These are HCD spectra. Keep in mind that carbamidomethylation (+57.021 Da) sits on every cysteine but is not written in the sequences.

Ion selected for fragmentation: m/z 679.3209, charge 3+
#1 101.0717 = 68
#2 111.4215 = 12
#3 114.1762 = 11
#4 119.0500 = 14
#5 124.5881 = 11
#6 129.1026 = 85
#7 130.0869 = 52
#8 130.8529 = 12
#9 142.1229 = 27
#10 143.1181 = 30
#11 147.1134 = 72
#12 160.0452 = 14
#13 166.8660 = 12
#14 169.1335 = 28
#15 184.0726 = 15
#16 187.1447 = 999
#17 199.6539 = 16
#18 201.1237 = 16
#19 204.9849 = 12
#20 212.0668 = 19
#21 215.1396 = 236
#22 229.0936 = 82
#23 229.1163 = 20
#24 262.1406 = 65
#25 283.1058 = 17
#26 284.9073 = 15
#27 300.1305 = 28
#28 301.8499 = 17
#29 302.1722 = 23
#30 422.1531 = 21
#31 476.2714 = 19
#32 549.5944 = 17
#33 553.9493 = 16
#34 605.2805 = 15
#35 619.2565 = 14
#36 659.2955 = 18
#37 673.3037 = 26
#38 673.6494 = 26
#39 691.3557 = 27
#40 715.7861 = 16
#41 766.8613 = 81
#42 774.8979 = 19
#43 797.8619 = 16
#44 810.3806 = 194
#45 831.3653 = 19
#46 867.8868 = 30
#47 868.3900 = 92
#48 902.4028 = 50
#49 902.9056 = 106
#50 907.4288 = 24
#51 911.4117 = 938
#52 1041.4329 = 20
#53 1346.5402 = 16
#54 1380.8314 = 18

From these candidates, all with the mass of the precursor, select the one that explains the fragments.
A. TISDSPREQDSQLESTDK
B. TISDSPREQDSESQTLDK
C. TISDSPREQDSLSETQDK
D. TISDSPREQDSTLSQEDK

(B)
Matched b and y ions stand at 9 for A, 13 for B, 9 for C and 10 for D.

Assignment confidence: almost certain, 99%
Annotation: Q immonium at 101.0717; y1-H2O at 129.1026; y1-NH3 at 130.0869; y1 at 147.1134; a2 at 187.1447; int IS at 201.1237; b2 at 215.1396; y2 at 262.1406; b3 at 302.1722; y4 at 476.2714; b12(2+) at 673.3037; parent-NH3(3+) at 673.6494; y6 at 691.3557; y13(2+) at 766.8613; y14(2+) at 810.3806; b15(2+) at 831.3653; y15(2+) at 867.8868; y16-H2O(2+) at 902.4028; y16-NH3(2+) at 902.9056; y8 at 907.4288; y16(2+) at 911.4117